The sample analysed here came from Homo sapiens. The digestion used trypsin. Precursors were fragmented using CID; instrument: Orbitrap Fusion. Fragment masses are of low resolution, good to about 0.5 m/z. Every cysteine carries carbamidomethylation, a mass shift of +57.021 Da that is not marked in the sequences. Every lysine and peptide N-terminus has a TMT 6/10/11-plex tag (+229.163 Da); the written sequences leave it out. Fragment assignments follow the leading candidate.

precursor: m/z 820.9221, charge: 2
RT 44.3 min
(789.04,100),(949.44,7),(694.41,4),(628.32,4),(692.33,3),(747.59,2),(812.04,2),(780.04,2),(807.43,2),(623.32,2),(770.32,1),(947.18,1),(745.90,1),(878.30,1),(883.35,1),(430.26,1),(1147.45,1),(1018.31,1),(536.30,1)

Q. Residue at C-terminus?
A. K = lysine.

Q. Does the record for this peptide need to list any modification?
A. Yes, the peptide has oxidation on M3.

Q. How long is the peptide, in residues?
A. 11 residues long.

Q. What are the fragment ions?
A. 949.44 is y7; 694.41 is y4; 692.33 is b4; 812.04 is precursor-H2O++; 807.43 is y5; 623.32 is y3; 430.26 is b2; 536.30 is y2

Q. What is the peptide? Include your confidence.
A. AEM[Oxidation]DAAIASCK (99%)

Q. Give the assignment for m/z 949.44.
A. It is y7 at m/z 949.44: the last 7 residues (AAIASCK), charge 1+.